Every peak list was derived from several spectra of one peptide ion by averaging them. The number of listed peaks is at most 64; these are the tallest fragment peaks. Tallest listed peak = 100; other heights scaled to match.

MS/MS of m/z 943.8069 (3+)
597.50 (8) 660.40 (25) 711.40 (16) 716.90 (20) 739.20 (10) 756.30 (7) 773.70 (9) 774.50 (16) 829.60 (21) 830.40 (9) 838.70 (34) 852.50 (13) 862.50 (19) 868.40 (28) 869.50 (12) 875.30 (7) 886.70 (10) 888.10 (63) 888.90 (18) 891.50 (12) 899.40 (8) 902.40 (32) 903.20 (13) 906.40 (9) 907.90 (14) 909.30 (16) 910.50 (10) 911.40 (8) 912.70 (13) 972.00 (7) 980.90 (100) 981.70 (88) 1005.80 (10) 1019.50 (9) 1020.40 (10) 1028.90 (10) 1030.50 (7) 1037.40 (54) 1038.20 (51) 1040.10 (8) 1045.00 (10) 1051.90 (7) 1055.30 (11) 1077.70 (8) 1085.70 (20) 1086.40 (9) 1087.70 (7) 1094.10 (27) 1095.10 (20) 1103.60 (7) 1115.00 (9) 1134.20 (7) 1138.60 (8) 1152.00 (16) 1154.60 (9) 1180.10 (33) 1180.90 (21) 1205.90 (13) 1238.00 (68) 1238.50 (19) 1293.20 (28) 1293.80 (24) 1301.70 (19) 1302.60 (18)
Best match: NLQDGDLIWVQDYHLM(ox)VLPQM(ox)LR, probability 0.99
Modifications: oxidation on M16 and oxidation on M21
Molecular formula: C126H197N33O37S2
Monoisotopic mass: 2828.3990 Da
Bond coverage: 13 of 22
Protein's organism: Schizosaccharomyces pombe
Fragment annotation: {"y5": 660.40, "y11(2+)": 716.90, "b7": 756.30, "y12(2+)": 774.50, "y13(2+)": 838.70, "b8-NH3": 852.50, "y14(2+)": 888.10, "y15-H2O(2+)": 972.00, "y15(2+)": 980.90, "y8": 1019.50, "y16(2+)": 1037.40, "y17(2+)": 1094.10, "b19(2+)": 1134.20, "b10": 1154.60, "y19(2+)": 1180.10, "y20(2+)": 1238.00, "y21(2+)": 1301.70}

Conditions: The sample is from Schizosaccharomyces pombe. The technique used to fragment the peptides was CID. Fragments were measured at unit resolution, so match them within 0.5 m/z.